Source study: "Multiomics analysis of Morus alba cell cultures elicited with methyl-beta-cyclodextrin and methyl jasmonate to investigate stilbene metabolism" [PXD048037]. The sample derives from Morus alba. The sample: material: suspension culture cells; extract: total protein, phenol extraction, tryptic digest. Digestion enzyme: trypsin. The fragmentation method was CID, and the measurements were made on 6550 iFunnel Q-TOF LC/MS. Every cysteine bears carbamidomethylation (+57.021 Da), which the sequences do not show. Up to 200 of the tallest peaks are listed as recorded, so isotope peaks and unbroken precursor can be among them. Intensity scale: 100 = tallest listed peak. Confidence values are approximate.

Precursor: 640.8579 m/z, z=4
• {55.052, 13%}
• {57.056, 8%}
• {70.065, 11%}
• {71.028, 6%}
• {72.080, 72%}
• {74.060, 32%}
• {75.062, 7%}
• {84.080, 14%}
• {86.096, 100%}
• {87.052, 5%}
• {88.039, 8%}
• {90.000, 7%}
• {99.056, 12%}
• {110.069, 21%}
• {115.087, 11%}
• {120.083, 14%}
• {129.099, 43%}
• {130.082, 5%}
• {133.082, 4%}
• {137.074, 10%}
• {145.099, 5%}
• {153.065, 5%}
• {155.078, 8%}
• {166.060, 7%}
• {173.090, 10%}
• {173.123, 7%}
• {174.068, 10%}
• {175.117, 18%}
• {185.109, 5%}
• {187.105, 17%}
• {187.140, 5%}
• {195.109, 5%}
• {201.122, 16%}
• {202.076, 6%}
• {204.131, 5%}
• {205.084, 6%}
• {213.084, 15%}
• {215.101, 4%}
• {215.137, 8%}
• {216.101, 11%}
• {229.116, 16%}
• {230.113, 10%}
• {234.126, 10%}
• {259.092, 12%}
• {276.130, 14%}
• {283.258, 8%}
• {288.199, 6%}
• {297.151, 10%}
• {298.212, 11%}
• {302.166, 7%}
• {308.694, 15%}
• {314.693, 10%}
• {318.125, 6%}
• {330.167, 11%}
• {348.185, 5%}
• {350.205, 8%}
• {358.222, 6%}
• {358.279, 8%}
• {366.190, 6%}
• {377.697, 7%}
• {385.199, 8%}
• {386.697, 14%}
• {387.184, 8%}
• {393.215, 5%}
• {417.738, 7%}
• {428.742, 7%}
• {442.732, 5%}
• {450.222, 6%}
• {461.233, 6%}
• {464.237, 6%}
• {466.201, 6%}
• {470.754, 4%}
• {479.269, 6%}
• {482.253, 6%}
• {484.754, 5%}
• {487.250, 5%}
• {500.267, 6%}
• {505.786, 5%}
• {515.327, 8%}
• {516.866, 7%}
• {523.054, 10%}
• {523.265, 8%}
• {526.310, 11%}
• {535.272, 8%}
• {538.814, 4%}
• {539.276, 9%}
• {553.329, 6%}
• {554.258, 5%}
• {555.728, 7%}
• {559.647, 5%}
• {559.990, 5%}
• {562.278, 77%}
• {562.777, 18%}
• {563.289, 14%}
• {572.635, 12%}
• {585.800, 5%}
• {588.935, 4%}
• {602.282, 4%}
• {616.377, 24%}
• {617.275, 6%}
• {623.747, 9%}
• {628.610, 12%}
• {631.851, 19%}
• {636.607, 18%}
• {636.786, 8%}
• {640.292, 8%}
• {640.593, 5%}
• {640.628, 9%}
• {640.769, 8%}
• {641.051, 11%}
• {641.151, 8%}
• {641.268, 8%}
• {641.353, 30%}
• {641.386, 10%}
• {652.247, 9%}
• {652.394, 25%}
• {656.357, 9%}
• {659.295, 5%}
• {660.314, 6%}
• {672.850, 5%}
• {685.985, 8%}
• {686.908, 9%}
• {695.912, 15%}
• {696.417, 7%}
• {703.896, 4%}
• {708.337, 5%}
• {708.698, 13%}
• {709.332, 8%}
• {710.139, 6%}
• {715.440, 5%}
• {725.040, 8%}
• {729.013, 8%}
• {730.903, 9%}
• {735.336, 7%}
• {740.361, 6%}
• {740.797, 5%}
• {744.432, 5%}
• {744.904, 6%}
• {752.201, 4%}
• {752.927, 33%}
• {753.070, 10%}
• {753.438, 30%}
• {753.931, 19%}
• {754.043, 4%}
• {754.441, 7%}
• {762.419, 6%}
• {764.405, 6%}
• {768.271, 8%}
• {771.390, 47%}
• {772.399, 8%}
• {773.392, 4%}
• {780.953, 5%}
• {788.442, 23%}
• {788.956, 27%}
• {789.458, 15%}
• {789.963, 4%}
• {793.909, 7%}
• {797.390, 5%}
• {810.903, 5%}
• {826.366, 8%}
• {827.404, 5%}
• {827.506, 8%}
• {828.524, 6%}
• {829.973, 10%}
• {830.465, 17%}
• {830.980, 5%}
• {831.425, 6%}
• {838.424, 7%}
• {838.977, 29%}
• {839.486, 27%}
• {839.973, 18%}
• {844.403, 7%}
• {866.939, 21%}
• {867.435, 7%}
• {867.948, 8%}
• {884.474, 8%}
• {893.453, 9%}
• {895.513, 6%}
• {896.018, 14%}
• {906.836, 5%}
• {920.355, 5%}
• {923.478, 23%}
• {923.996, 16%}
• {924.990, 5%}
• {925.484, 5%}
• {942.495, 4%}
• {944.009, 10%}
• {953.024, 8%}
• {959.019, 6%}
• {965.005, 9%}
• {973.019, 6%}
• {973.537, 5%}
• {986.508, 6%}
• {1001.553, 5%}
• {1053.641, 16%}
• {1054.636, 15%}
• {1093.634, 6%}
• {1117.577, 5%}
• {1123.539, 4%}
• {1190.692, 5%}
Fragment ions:
mz,ion
70.065,Imm-P
72.080,Imm-V
74.060,Imm-T
75.062,Imm-T 13C
84.080,Imm-K-NH3
86.096,Imm-L/I
88.039,Imm-D
110.069,Imm-H
173.090,internal TA
175.117,y1
187.105,internal VD-CO
201.122,internal SL
215.101,internal VD
215.137,internal IT
229.116,internal DI
259.092,internal EE
288.199,y2
308.694,y5 2+
330.167,internal DIT
358.222,y6 2+
387.184,internal KEE
442.732,b8 2+
482.253,b4-H2O
484.754,b9-NH3 2+
500.267,b4
515.327,y4
539.276,b5-H2O
559.647,y16 3+
585.800,b11 2+
616.377,y5
636.607,parent-NH3 4+
652.394,y12 2+
656.357,b6
686.908,y13-H2O 2+
695.912,y13 2+
696.417,y13 2+ 13C
715.440,y6
752.927,y14 2+
771.390,b7
772.399,b7 13C
788.442,y15 2+
793.909,b15-H2O 2+
828.524,y7
829.973,y16-H2O 2+
830.465,y16-NH3 2+
831.425,b16 2+
838.977,y16 2+
839.486,y16 2+ 13C
866.939,b17 2+
867.435,b17 2+ 13C
884.474,b8
895.513,y17 2+
923.478,b18 2+
944.009,y18-H2O 2+
953.024,y18 2+
973.019,b19 2+
1053.641,y10
1054.636,y10 13C
1190.692,y11
Best candidate: LKEEGVDITANSLHPGAIVTNLLR
Estimated confidence: 0.99
Modifications: none; Monoisotopic mass: 2559.4021 Da; Error: +0.2 ppm; Share of listed intensity explained: 42%; Backbone bonds with an ion: 17 of 23; Protein: Short-chain dehydrogenase TIC 32 (L484_024263, W9QPK6); Order taken from the database: L1-E4, G5-V6, P15-G16, N21-L22